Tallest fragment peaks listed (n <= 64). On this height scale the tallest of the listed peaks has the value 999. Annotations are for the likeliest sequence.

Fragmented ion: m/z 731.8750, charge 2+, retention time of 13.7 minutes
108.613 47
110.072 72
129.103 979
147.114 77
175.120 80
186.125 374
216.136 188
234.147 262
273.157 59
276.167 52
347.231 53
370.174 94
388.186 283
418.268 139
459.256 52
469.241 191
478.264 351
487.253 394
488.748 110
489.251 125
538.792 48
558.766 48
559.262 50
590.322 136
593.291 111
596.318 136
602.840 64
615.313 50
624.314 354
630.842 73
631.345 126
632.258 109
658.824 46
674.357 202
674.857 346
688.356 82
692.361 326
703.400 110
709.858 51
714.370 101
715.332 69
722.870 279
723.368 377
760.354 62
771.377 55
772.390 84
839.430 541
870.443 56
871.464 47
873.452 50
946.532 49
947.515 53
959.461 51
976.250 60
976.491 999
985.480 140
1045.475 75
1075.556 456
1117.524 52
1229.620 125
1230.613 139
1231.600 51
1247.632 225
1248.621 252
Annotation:
129.103 y1-H2O
147.114 y1
216.136 b2
234.147 y2
273.157 b3
347.231 y3
370.174 b4-H2O
388.186 b4
418.268 y4
558.766 b11++
590.322 y6
615.313 b12++
624.314 y12++
632.258 b6
658.824 b13++
688.356 y13++
703.400 y7
722.870 precursor-H2O++
723.368 precursor-NH3++
760.354 b7
873.452 b8
946.532 y9
1045.475 b10
1075.556 y10
1229.620 b12
1230.613 y12-NH3
1247.632 y12
Proposed sequence: SKGDEDKLGDALSK (prob. 99%)
Modifications: none
Formula: C60H103N17O25
Calculated monoisotopic mass: 1461.7311 Da
Backbone bonds with an ion: 12 of 13
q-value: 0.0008
Order not shown by the fragments: G9-D10
Another precursor seems to contribute: DSGKVHFVDTTTR, charge 2, m/z 731.87; its peaks: y1 175.120, y2 276.167, y4 478.264, b5 487.253, y5 593.291, y6 692.361, y7 839.430, y8 976.491, b9 985.480

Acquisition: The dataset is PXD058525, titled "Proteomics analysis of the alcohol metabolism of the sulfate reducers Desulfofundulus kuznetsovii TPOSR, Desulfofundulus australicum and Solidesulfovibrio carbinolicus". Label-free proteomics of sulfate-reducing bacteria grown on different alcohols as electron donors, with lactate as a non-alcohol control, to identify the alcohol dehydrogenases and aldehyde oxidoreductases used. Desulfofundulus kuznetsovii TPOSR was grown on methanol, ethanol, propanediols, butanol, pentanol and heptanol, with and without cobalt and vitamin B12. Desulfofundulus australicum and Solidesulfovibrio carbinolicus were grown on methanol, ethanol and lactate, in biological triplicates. Experimental condition: material: cells; genotype: wild type; treatment: electron donor: methanol; dose: 20 mM; medium: sulfate basal medium with cobalt and vitamin B12; time: mid-exponential phase. Proteins were cut into peptides with trypsin. The instrument in this experiment was Orbitrap Exploris 480; ions were fragmented by HCD.